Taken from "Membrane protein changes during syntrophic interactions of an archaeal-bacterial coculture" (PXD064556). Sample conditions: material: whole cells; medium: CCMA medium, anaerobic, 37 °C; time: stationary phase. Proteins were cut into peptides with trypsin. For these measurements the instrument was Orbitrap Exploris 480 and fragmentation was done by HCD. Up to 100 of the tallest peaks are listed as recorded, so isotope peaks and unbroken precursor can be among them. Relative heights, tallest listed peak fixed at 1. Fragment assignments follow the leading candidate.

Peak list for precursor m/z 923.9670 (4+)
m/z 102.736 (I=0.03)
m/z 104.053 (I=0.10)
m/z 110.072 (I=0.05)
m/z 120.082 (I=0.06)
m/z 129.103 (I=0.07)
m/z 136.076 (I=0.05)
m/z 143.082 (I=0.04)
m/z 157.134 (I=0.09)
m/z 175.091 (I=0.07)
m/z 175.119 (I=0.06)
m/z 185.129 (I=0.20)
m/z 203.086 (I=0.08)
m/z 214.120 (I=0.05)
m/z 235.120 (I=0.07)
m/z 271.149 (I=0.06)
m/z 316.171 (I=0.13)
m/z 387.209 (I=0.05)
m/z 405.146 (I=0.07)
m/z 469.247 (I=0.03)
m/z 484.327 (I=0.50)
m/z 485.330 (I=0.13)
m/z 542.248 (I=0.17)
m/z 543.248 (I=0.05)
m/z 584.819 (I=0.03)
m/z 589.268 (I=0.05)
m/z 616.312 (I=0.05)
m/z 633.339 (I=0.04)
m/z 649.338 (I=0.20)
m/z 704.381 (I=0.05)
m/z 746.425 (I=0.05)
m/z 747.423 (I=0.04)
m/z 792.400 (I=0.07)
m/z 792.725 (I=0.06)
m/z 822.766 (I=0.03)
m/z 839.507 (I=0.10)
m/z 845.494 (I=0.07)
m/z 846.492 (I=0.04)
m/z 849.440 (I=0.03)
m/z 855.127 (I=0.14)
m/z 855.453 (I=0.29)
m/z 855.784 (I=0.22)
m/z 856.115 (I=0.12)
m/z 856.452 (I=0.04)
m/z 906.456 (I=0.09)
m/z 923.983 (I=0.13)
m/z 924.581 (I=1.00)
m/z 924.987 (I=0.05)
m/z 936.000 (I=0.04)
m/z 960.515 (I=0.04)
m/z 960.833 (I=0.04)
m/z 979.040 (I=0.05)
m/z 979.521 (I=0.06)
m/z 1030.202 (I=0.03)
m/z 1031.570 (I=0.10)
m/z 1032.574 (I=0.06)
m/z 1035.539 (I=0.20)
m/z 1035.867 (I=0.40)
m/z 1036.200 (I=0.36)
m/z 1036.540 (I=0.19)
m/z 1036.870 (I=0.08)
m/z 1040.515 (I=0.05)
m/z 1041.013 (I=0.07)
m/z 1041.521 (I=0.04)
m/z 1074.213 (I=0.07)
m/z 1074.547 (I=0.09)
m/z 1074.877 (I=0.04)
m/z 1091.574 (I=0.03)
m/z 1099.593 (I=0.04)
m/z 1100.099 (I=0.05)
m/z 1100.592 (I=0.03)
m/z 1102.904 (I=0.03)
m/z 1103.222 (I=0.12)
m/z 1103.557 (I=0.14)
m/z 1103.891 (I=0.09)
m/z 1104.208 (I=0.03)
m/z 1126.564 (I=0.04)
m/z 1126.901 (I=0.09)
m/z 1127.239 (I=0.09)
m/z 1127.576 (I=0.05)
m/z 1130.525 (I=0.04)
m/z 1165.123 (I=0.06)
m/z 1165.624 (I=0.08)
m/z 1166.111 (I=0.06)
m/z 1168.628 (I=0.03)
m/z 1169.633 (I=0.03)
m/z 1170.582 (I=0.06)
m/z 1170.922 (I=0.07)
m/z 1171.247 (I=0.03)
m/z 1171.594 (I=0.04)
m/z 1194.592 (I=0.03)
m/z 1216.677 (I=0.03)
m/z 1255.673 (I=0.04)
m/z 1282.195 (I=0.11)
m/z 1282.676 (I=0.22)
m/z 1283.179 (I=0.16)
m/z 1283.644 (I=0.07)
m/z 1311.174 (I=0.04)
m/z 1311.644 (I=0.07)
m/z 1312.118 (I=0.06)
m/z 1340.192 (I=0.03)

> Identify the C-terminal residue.
Arginine, i.e. R.

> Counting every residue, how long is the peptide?
33 residues in total.

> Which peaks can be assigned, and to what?
y1 +R: 175.119
y4 +PLV: 484.327
y6 +FD: 746.425
y7 +V: 845.494
y8 +W: 1031.570
y9 +H: 1168.628
y9²⁺: 584.819
y10 +S: 1255.673
y17²⁺: 979.040
y19²⁺ +QL: 1099.593
y20²⁺ +M: 1165.123
y21³⁺ +H: 822.766
y22³⁺ +P: 855.127
y27³⁺: 1035.539
y30³⁺ +ASD: 1126.564
b2 +IA: 185.129
b3 +M: 316.171
b4 +A: 387.209
b6 +SD: 589.268
b11: 1130.525
a2: 157.134
internal AM-CO: 175.091
internal AM: 203.086
internal PH: 235.120
internal MASD: 405.146
internal PESLD: 542.248
immonium M: 104.053
immonium H: 110.072
immonium F: 120.082
immonium Y: 136.076
y4 13C: 485.330
internal PESLD 13C: 543.248
y6 13C: 747.423
y7 13C: 846.492
y8 13C: 1032.574
y27³⁺ 13C: 1035.867
y27³⁺ 13C2: 1036.200
y27³⁺ 13C3: 1036.540
y19²⁺ 13C: 1100.099
y19²⁺ 13C2: 1100.592
y30³⁺ 13C: 1126.901
y30³⁺ 13C2: 1127.239
y30³⁺ 13C3: 1127.576
y20²⁺ 13C: 1165.624
y9 13C: 1169.633

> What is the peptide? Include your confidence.
IAMASDPESLDPHMQLSGPILAYSHWVFDPLVR
Confidence in the match: 0.99

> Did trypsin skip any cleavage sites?
No missed sites.